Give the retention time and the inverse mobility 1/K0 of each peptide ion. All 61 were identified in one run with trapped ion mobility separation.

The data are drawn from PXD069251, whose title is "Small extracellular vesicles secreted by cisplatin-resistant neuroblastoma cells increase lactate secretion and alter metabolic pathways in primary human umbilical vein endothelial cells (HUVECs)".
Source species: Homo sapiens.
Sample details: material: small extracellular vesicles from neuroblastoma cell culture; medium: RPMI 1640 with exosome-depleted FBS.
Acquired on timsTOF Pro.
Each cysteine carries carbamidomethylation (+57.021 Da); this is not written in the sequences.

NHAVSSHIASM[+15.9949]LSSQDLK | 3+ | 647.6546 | 18.3 min | 0.923
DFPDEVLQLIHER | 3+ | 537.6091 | 50.3 min | 0.836
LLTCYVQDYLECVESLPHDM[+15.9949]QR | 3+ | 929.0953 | 51.1 min | 1.081
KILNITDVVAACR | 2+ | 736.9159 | 32.8 min | 1.018
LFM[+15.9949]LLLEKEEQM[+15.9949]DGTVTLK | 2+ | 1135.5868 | 41.1 min | 1.324
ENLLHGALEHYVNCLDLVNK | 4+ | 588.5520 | 45.1 min | 0.898
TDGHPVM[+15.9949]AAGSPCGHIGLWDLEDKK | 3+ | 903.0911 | 27.7 min | 0.989
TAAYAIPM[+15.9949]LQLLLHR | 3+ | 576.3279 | 45.8 min | 0.858
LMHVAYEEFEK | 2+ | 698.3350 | 26.0 min | 0.977
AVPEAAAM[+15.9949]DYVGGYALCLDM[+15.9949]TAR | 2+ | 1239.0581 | 42.1 min | 1.274
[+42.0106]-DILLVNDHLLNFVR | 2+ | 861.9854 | 54.6 min | 1.127
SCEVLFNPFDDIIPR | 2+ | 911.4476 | 55.5 min | 1.102
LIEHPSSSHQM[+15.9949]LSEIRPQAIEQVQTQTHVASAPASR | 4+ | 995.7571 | 25.5 min | 1.048
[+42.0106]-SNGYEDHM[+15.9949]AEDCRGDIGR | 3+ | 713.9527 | 14.3 min | 0.898
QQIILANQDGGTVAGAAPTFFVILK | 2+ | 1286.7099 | 54.6 min | 1.317
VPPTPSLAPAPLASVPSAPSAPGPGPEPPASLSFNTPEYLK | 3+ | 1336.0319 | 51.2 min | 1.230
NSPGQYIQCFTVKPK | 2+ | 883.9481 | 29.2 min | 1.158
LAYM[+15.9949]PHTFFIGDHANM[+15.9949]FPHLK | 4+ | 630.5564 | 34.2 min | 0.876
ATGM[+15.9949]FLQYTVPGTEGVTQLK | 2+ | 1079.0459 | 41.1 min | 1.231
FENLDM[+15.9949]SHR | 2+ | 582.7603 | 11.5 min | 0.882
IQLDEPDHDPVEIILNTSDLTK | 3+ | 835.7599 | 48.9 min | 0.951
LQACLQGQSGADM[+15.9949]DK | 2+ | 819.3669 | 15.1 min | 1.039
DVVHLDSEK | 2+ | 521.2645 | 14.3 min | 0.858
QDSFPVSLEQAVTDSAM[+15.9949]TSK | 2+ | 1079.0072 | 42.8 min | 1.202
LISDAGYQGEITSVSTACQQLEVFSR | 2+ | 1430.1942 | 46.4 min | 1.384
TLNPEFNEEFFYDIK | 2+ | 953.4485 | 47.7 min | 1.139
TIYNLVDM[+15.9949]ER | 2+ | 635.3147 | 28.8 min | 0.923
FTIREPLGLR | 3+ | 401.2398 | 30.7 min | 0.729
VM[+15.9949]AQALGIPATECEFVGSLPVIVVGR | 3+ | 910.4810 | 56.3 min | 1.123
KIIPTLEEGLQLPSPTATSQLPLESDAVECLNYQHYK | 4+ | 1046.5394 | 48.6 min | 1.144
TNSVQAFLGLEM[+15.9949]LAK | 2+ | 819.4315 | 47.7 min | 1.072
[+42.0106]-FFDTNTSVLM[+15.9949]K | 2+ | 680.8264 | 47.5 min | 0.958
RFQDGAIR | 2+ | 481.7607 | 10.6 min | 0.812
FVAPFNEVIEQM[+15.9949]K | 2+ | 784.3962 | 39.0 min | 1.048
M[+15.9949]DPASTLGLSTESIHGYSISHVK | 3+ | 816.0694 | 32.5 min | 1.062
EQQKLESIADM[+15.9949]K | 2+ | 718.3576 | 14.3 min | 0.977
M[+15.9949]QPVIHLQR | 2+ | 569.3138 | 15.7 min | 0.899
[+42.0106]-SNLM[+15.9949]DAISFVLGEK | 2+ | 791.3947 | 56.4 min | 1.063
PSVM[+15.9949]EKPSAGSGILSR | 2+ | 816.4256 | 17.7 min | 1.066
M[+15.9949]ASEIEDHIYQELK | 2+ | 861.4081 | 30.6 min | 1.118
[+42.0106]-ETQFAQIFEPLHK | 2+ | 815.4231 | 45.8 min | 1.058
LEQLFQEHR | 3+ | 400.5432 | 19.6 min | 0.711
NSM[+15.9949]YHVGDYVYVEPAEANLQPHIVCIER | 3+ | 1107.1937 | 38.6 min | 1.092
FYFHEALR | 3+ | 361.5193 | 24.3 min | 0.748
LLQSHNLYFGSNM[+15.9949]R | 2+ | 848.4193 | 23.6 min | 1.109
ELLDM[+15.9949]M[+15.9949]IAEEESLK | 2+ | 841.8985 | 34.8 min | 1.059
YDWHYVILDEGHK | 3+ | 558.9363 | 31.7 min | 0.819
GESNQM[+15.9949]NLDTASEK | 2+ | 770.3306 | 10.4 min | 0.985
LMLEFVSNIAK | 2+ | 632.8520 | 44.7 min | 0.969
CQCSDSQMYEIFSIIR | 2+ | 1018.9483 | 52.5 min | 1.142
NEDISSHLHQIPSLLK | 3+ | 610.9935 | 33.1 min | 0.875
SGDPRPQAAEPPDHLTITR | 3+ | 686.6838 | 19.8 min | 0.889
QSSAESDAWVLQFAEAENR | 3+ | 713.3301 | 45.4 min | 0.955
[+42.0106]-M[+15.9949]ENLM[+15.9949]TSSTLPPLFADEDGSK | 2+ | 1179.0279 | 47.9 min | 1.245
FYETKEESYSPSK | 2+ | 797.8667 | 14.3 min | 1.059
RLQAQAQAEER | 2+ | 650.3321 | 9.3 min | 0.946
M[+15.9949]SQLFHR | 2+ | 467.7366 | 11.5 min | 0.809
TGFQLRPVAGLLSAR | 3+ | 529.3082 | 39.0 min | 0.779
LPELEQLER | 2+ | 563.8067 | 31.3 min | 0.887
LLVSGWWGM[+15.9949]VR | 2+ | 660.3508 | 44.4 min | 0.946
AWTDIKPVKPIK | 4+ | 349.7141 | 22.1 min | 0.730